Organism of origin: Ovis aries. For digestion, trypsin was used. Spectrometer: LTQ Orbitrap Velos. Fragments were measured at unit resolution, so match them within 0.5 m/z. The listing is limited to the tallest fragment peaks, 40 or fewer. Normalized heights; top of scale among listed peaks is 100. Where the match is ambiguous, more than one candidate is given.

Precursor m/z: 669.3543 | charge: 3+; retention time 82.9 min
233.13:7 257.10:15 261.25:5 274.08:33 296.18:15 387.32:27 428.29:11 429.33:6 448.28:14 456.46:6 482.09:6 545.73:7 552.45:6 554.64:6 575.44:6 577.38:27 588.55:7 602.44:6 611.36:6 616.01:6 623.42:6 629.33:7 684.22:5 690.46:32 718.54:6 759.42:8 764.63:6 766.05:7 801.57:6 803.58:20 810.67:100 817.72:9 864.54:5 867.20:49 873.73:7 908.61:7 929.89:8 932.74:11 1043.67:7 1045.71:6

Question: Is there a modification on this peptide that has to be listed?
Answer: Yes, it is modified: carbamidomethylation on C2 and carbamidomethylation on C14.

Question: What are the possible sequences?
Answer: LC(cam)LPSFDKIELLEC(cam)IR [99%]

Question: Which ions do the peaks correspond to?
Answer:
- 274.08: b2
- 387.32: b3
- 448.28: y3
- 577.38: y4
- 602.44: b10^2
- 690.46: y5
- 801.57: y13-H2O^2
- 803.58: y6
- 810.67: y13^2
- 867.20: y14^2
- 932.74: y7
- 1045.71: y8

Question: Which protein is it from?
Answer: Branched-chain-amino-acid aminotransferase, mitochondrial (JEQ12_005522, A0A836A2I9), residues 400 to 415; the same sequence is also encoded elsewhere (other genes: 1).

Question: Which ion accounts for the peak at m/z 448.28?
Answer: Ion y3 is the peak at m/z 448.28: the last 3 residues (CIR), charge 1+.

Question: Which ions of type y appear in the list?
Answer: y3, y4, y5, y6, y7, y8, y13 and y14.

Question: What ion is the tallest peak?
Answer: Ion: y13^2. m/z: 810.67. Corresponds to the last 13 residues (PSFDKIELLECIR), charge 2+.